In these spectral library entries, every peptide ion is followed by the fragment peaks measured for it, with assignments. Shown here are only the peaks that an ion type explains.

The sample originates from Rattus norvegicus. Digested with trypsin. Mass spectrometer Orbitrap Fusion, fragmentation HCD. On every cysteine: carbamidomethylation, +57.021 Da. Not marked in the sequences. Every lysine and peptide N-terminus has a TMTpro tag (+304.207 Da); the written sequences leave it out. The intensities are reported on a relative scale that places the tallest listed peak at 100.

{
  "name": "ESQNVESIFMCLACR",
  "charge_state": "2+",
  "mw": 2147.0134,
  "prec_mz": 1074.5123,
  "masses": [120.081,158.092,175.119,201.123,305.214,335.150,406.186,406.261,434.257,493.293,521.289,649.346,679.298,763.390,810.340,862.454,957.411,991.497,1060.520,1078.529,1157.525,1173.599,1191.617,1286.560,1385.630,1499.674,1500.675,1714.765],
  "heights": [51,18,52,18,65,20,14,39,100,18,25,33,18,78,15,25,48,24,33,16,49,18,17,28,26,16,17,41],
  "assignment": ["immonium F","y1-NH3","y1","internal SI","cleaved tag","y2","y3","a1","b1","a2","b2","b3","y5","b4","y6","b5","y7","b6","b7-H2O","b7","y9","b8-H2O","b8","y10","y11","y12","y12 isotope","y14"]
}
Assignment confidence: secure, 99%

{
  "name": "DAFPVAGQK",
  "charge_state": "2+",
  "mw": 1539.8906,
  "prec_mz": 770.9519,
  "masses": [120.081,169.133,197.128,268.165,305.214,420.241,451.320,453.245,463.284,491.278,561.368,562.352,579.378,610.352,620.336,636.400,638.347,690.409,707.437,735.398,806.470,806.506,834.468,903.558,905.505,962.524,1050.625,1090.587,1121.668],
  "heights": [5,9,6,4,41,100,61,4,14,82,4,9,17,45,4,37,75,5,36,9,7,3,18,46,11,4,5,3,6],
  "assignment": ["immonium F","internal PV-CO","internal PV","internal PVA","cleaved tag","b1","y1","internal PVAGQ","a2","b2","y2-H2O","y2-NH3","y2","a3","b3-H2O","y3","b3","y4-NH3","y4","b4","a5","y5","b5","y6","b6","b7","y7","b8","y8"]
}
Assignment confidence: secure, 99%

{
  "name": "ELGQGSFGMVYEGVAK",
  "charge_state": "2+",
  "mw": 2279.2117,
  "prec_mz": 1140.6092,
  "masses": [120.081,136.076,305.214,406.262,434.257,451.320,519.346,522.357,547.340,604.362,678.447,704.427,732.421,789.441,807.487,848.480,876.475,970.552,995.547,1023.541,1069.618,1080.561,1183.605,1211.601,1310.663],
  "heights": [12,7,45,21,100,73,11,66,28,21,26,6,37,8,8,6,9,19,7,10,11,22,8,21,7],
  "assignment": ["immonium F","immonium Y","cleaved tag","a1","b1","y1","a2","y2","b2","b3","y4","a4","b4","b5","y5","a6","b6","y6","a7","b7","y7","b8","a9","b9","b10"]
}
Assignment confidence: secure, 99%

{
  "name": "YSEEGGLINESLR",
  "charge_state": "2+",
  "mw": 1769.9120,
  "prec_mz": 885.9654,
  "masses": [136.076,158.093,173.129,175.119,201.124,217.082,228.135,244.093,271.177,288.203,305.215,313.115,331.125,339.167,357.177,358.209,375.236,440.284,468.279,504.279,555.311,601.296,618.322,656.359,684.354,731.406,813.397,844.490,870.420,901.512,927.440,941.509,958.534,1012.530,1040.524,1087.577,1153.608,1216.622,1303.651],
  "heights": [11,19,14,100,8,7,11,22,11,15,34,11,8,6,11,9,68,35,42,14,11,25,19,6,20,15,15,8,7,10,55,6,77,12,36,38,5,9,34],
  "assignment": ["immonium Y","y1-NH3","internal SL-CO","y1","internal SL","internal SE","internal IN","internal NE","y2-NH3","y2","cleaved tag","internal NES-H2O","internal NES","internal INE-H2O","internal INE","y3-NH3","y3","a1","b1","y4","b2","y5-NH3","y5","a3","b3","y6","b4","y7","b5","y8","b6","y9-NH3","y9","a7","b7","y10","b8","y11","y12"]
}
Assignment confidence: secure, 99%